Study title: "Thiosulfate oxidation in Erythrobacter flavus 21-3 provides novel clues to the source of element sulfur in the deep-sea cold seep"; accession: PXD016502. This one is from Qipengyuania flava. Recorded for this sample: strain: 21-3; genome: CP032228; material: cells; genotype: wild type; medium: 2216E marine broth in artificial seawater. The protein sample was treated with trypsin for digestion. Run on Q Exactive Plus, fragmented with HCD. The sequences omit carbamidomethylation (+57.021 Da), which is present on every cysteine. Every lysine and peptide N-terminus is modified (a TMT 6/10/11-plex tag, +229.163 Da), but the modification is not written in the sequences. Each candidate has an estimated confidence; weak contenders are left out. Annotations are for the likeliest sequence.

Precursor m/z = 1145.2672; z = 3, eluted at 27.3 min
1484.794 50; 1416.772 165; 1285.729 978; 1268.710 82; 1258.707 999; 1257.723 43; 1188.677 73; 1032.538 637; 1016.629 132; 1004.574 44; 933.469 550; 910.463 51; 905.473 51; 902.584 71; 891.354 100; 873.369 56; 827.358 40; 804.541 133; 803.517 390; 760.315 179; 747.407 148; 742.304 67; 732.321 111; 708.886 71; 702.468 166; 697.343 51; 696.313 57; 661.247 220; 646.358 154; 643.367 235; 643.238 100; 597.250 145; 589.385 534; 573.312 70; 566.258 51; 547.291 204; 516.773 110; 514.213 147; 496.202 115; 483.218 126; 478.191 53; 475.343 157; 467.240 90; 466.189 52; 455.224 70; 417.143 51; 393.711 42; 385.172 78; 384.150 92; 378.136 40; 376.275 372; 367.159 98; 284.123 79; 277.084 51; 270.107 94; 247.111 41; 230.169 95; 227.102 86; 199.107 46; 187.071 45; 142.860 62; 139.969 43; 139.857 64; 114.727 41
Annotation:
- internal GE, 187.07
- internal PE-CO, 199.11
- internal PE, 227.10
- tag ion, 230.17
- internal M[Oxidation]V, 247.11
- internal PGD, 270.11
- internal EM[Oxidation], 277.08
- internal PEG, 284.12
- y1, 376.28
- internal PGDN, 384.15
- internal PEGT, 385.17
- y2, 475.34
- internal PGDNV, 483.22
- internal PEGTE, 514.21
- b3, 547.29
- y3, 589.39
- y10++, 643.37
- b4, 646.36
- internal PEGTEM[Oxidation], 661.25
- y4, 702.47
- y11++, 708.89
- b5, 747.41
- y5, 803.52
- y6, 902.58
- a7, 905.47
- b7, 933.47
- y7, 1016.63
- b8, 1032.54
- y9, 1188.68
- b10, 1258.71
- y10-NH3, 1268.71
- y10, 1285.73
- y11, 1416.77
- b12, 1484.79
Best hit: TTDVTGEVILPEGTEM[Oxidation]VMPGDNVTINVK
ID confidence: 0.98
Lower-ranked matches: none in contention
PTMs: oxidation on M16
Calculated mass: 3432.7774 Da
Mass error: +0.7 ppm
Matched intensity: 77%
Backbone bonds with an ion: 17 of 27
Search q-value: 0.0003
Measured neutral mass: 3432.780 Da